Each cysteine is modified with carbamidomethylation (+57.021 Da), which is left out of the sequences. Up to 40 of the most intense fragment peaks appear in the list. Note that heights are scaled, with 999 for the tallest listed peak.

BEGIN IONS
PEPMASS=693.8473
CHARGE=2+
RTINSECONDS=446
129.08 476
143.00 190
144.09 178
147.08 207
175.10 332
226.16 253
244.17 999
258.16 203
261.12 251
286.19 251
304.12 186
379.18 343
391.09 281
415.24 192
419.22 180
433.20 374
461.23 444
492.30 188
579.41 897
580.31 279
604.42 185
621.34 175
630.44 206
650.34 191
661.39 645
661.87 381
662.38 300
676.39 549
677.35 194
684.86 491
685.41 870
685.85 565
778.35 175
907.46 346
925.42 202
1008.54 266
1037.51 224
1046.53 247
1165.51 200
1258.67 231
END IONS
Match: KPHPPTYM(+15.99)ASGGK, probability 0.60; KPH(+15.99)PPTYMASGGK, probability 0.35
The doubt is over which residue is modified.
What each peak is (first sequence):
y1-H2O: 129.08
y1: 147.08
b2: 226.16
y3: 261.12
y5: 419.22
precursor-H2O++: 684.86
b11-H2O: 1165.51
y12: 1258.67

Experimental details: The origin of the sample is Nitrosopumilus maritimus SCM1. Recorded for this sample: strain: SCM1; material: whole cells; medium: trace metal clean medium with 1 mM ammonia. Enzymatic digestion was performed using trypsin. Instrument of acquisition: Orbitrap Fusion. Fragment masses are of low resolution, good to about 0.5 m/z.